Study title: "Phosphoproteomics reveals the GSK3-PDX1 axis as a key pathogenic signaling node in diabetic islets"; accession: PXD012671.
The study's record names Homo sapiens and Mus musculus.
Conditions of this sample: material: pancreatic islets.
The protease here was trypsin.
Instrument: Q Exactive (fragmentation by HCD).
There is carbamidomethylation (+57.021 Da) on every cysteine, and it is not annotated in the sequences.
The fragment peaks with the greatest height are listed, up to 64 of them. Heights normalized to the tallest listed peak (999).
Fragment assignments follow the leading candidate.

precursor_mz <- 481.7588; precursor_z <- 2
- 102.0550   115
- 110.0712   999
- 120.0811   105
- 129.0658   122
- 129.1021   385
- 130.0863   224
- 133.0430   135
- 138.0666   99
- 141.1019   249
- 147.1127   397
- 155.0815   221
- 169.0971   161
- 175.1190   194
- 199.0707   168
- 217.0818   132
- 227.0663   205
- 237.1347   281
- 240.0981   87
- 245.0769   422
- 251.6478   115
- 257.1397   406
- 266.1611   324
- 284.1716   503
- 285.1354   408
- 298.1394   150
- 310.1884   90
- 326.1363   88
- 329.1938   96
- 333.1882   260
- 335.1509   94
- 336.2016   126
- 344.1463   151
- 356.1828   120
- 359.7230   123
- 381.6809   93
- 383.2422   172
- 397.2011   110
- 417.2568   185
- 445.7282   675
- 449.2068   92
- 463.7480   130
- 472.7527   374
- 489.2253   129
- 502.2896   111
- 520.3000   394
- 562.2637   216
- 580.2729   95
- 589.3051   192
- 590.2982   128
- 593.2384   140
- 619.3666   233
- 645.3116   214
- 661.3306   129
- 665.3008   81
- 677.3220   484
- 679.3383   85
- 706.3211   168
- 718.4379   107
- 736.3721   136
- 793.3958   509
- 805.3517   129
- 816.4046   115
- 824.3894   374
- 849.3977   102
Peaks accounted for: y1 +K (147.11), y2 +H (284.17), y3 +V (383.24), y4 +H (520.30), y5 +V (619.37), y5²⁺ (310.19), y6 +V (718.44), y6²⁺ (359.72), b2 +ED (245.08), b3 +V (344.15), b5 +VH (580.27), b6 +V (679.34), b7 +H (816.40), y1-H2O (129.10), y1-NH3 (130.09), y2-H2O (266.16), y4-H2O (502.29), b2-H2O (227.07), b3-H2O (326.14), b5-H2O (562.26), b6-H2O (661.33), a1 (102.06), a2 (217.08), p-H2O²⁺ (472.75), int VVH (336.20), H immonium (110.07)
What it could be:
#1 EDVVHVHK (confidence 99%)
Modified residues: none; Elemental formula: C42H67N13O13; Monoisotopic mass: 961.4981 Da; Precursor error: +5.1 ppm; Explained intensity: 46%; Bond coverage: 6 of 7; Precursor neutral mass: 961.503 Da